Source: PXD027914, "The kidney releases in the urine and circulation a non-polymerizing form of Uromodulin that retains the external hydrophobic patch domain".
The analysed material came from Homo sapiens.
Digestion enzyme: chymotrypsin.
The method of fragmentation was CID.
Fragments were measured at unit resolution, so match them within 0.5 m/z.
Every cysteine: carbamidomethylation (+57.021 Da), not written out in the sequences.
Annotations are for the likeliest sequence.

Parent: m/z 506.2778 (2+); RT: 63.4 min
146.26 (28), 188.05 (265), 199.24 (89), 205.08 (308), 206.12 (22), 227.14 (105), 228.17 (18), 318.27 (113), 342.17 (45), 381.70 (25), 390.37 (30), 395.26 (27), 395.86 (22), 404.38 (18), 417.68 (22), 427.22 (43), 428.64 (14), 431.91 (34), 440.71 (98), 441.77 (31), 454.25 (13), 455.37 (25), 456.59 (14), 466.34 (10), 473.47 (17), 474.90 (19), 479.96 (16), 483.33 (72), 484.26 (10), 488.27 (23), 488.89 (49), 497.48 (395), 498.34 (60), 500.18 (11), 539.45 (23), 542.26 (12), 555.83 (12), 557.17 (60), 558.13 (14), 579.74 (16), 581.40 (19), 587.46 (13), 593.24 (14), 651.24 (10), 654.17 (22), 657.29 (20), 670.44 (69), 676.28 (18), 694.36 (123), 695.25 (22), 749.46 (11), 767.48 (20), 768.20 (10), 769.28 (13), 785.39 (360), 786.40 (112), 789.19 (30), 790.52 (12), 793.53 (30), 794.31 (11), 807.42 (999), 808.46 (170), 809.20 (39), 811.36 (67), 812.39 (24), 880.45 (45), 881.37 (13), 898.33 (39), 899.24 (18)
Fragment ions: 557.17 [y5], 670.44 [y6 +L], 785.39 [y7 +D], 227.14 [b2 +LL], 342.17 [b3 +D], 455.37 [b4 +L], 793.53 [b7 +SHN], 199.24 [a2], 427.22 [a4], 440.71 [b8++ or y8-H2O++], 497.48 [prec-H2O++], 558.13 [y5 13C], 786.40 [y7 13C]
Possible peptides:
1) LLDLSHNSL | 95%
2) LLDLSHNSI | 5%
Formula: C44H74N12O15; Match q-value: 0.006; Neutral mass: 1010.541 Da; Residues whose order the peaks leave open: S5-N7, S8-L9